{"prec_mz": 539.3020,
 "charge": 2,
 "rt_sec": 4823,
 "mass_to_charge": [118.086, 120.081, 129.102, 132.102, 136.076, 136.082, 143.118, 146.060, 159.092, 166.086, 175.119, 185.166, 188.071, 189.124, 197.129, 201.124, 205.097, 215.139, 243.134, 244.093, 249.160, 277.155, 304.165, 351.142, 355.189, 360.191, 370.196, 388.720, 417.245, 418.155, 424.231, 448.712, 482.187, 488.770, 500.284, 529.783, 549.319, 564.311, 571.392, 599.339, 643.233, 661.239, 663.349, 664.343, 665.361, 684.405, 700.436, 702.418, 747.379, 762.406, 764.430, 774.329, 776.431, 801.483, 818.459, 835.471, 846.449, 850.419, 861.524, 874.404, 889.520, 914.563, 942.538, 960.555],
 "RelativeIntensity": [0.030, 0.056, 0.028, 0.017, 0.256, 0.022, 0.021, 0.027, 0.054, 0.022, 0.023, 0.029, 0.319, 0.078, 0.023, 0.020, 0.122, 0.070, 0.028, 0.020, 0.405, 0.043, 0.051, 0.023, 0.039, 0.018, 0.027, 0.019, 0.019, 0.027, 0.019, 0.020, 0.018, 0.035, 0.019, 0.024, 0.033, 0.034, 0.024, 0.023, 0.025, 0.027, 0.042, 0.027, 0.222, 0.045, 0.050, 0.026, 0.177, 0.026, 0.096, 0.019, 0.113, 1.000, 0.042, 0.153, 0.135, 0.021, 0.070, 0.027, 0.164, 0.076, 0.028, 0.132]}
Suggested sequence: ELAVTFIER - 0.99
Modified residues: none | Elemental formula: C49H80N12O15 | Calculated mass: 1076.5866 Da | Mass error: +2.6 ppm | Intensity explained: 15% | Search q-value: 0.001 | From protein: HAUS augmin-like complex subunit 2 (HAUS2, Q9NVX0) | Protein positions: 137-145 | Taxon: Homo sapiens | Observed mass: 1076.589 Da
Peak labels:
- 175.119: y1
- 304.165: y2
- 417.245: y3
- 564.311: y4
- 665.361: y5
- 764.430: y6
- 835.471: y7
- 243.134: b2
- 215.139: a2
- 120.081: immonium F
Likely interfering peptide: YITERIIAV (2+, m/z 539.32): y1 118.086, y2 189.124, b2 277.155, y5 571.392, b5 663.349, y6 700.436, b6 776.431, y7 801.483, b7 889.520, y8 914.563, b8 960.555

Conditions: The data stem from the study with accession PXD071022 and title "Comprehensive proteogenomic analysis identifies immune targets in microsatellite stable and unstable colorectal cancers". This one is from Homo sapiens. Sample details: material: primary tumor tissue (colon); clinical group: colorectal adenocarcinoma; extract: HLA class I peptides (W6/32 immunoprecipitation). The peptides were not produced by a protease digestion step. Acquisition was done on Orbitrap Ascend.